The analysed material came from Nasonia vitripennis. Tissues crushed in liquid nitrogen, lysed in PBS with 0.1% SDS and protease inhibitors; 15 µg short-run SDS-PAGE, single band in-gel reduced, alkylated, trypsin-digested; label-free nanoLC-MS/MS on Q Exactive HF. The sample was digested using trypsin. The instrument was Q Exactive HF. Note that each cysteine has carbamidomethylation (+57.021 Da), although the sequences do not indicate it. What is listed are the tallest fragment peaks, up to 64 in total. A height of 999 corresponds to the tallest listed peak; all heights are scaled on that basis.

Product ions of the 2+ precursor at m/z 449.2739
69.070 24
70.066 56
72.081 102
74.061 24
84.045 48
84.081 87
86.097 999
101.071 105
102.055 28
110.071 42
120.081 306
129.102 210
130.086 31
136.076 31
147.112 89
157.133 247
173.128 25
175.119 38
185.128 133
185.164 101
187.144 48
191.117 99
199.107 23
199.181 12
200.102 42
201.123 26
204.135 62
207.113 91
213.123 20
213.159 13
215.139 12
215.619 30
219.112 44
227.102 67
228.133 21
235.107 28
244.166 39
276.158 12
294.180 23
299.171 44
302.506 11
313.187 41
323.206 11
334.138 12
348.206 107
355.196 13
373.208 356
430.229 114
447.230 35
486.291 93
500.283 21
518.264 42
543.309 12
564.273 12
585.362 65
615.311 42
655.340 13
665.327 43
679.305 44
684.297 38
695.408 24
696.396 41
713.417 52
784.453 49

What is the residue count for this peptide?
8 residues long.

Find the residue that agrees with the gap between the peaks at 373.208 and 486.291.
The residue mass of leucine or isoleucine (L/I) is 113.084, which matches the gap of 113.083.

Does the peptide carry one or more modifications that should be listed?
No.

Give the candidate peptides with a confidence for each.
{"IAQVLPEK": "99%"}

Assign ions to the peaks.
[(147.112, "y1"), (276.158, "y2"), (373.208, "y3"), (486.291, "y4"), (585.362, "y5"), (713.417, "y6"), (784.453, "y7"), (185.128, "b2"), (313.187, "b3"), (129.102, "y1-H2O"), (130.086, "y1-NH3"), (355.196, "y3-H2O"), (695.408, "y6-H2O"), (696.396, "y6-NH3"), (348.206, "y6-H2O++"), (157.133, "a2"), (185.164, "internal VL-CO"), (199.107, "internal PE-CO"), (200.102, "internal AQ"), (213.159, "internal VL"), (227.102, "internal PE"), (228.133, "internal QV"), (299.171, "internal AQV"), (70.066, "immonium P"), (72.081, "immonium V"), (84.045, "immonium E-H2O"), (84.081, "immonium K-NH3"), (86.097, "immonium L/I"), (101.071, "immonium Q"), (102.055, "immonium E")]